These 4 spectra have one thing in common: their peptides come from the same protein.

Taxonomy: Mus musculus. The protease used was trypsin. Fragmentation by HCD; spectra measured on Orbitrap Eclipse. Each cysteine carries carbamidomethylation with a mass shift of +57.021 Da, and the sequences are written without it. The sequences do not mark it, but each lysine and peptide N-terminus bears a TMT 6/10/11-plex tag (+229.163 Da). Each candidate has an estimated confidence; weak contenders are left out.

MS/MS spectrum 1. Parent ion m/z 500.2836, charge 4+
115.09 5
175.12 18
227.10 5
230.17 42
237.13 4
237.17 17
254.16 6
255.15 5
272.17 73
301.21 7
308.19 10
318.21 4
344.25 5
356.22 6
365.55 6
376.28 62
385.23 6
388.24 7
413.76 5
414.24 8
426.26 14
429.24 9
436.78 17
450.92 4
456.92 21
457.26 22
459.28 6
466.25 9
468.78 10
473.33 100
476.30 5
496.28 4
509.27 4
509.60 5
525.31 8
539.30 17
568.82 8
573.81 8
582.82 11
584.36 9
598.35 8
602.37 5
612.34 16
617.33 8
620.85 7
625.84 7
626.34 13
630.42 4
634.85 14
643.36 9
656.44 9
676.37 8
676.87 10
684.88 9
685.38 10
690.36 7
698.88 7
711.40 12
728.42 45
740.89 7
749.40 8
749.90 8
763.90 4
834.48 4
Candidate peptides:
* ASARPRPESSQEPK [0.99]
Peaks accounted for:
int(PE): 227.10
whole tag: 230.17
y2^2: 237.17
int(RP): 254.16
b1: 301.21
b4^2: 308.19
b8^3: 365.55
y1: 376.28
b2: 388.24
b6-NH3^2: 426.26
b3: 459.28
b11^3: 466.25
y2: 473.33
b12^3: 509.27
b12^3+i: 509.60
b8-NH3^2: 539.30
b9-NH3^2: 582.82
y3-H2O: 584.36
b4-NH3: 598.35
y3: 602.37
b10-H2O^2: 625.84
b10-NH3^2: 626.34
b10^2: 634.85
b11-NH3^2: 690.36
b11^2: 698.88

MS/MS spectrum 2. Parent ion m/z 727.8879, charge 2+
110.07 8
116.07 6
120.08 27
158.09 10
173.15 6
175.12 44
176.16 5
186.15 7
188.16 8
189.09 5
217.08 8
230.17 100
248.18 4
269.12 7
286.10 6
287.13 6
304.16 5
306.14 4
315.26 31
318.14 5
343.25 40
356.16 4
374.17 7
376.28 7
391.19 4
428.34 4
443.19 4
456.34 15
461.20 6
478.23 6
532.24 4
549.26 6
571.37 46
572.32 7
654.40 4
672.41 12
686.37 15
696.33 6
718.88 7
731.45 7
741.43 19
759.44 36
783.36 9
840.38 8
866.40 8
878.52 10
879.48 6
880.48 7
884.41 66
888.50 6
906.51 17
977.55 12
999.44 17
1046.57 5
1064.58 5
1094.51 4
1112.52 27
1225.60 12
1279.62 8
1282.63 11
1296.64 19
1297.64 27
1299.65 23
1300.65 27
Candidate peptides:
* LLDTSFASSER [0.99]
Peaks accounted for:
imm F: 120.08
y1-NH3: 158.09
y1: 175.12
int(TS): 189.09
int(DT): 217.08
whole tag: 230.17
y2-NH3: 287.13
y2: 304.16
int(SFA): 306.14
a1: 315.26
b1: 343.25
y3-NH3: 374.17
y3: 391.19
a2: 428.34
b2: 456.34
y4-NH3: 461.20
y4: 478.23
y5-NH3: 532.24
y5: 549.26
b3: 571.37
b4-H2O: 654.40
b4: 672.41
y6: 696.33
prec-H2O^2: 718.88
a5: 731.45
b5-H2O: 741.43
b5: 759.44
y7: 783.36
y8-H2O: 866.40
a6: 878.52
y8: 884.41
b6-H2O: 888.50
b6: 906.51
b7: 977.55
y9: 999.44
b8-H2O: 1046.57
b8: 1064.58
y10-H2O: 1094.51
y10: 1112.52

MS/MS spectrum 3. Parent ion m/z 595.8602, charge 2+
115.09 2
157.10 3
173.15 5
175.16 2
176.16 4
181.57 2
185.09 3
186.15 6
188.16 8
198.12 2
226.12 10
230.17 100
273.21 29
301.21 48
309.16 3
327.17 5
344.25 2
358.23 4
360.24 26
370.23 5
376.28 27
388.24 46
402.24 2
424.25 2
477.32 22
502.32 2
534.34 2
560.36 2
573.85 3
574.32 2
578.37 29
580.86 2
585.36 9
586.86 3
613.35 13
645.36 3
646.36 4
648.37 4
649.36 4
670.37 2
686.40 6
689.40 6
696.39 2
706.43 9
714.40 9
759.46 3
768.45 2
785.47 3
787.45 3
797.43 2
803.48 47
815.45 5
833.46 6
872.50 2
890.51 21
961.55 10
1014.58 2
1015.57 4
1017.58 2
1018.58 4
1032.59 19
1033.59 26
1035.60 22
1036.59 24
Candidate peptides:
* ASPQTTK [0.99]
Peaks accounted for:
int(SP-CO): 157.10
int(SP): 185.09
int(PQ-CO): 198.12
int(PQ): 226.12
whole tag: 230.17
a1: 273.21
b1: 301.21
int(PQT-H2O): 309.16
int(PQT): 327.17
a2: 360.24
b2-H2O: 370.23
y1: 376.28
b2: 388.24
y5^2: 402.24
y2: 477.32
y3-H2O: 560.36
y3: 578.37
a4: 585.36
prec-H2O^2: 586.86
b4: 613.35
a5: 686.40
y4-NH3: 689.40
b5-H2O: 696.39
y4: 706.43
b5: 714.40
y5-H2O: 785.47
a6: 787.45
b6-H2O: 797.43
y5: 803.48
b6: 815.45
y6-H2O: 872.50
y6: 890.51

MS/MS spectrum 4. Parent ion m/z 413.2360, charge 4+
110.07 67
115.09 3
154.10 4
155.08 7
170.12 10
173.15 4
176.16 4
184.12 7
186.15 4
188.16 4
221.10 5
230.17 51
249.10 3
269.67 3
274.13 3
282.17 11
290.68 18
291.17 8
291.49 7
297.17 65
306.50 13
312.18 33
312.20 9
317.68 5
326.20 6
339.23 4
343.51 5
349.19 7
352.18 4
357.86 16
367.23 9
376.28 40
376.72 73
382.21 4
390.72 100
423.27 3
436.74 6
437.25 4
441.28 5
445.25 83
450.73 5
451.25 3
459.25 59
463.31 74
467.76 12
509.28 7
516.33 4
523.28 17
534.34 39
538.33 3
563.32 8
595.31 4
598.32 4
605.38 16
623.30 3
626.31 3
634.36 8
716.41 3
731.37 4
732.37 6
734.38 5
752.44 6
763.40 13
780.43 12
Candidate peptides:
* HGRAEHQAASK [0.99]
Peaks accounted for:
imm H: 110.07
b1^2: 184.12
whole tag: 230.17
b3-NH3^2: 282.17
b3^2: 290.68
b6^3: 306.50
b4-NH3^2: 317.68
b4^2: 326.20
a1: 339.23
b7^3: 349.19
b1: 367.23
y1: 376.28
b5-NH3^2: 382.21
b5^2: 390.72
b6-NH3^2: 450.73
b6^2: 459.25
y2: 463.31
y3-H2O: 516.33
b7^2: 523.28
y3: 534.34
b3-NH3: 563.32
y4: 605.38
b4-NH3: 634.36
y5-NH3: 716.41
a5: 752.44
b5-NH3: 763.40
b5: 780.43

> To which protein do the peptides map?
Protein bassoon (Bsn, O88737).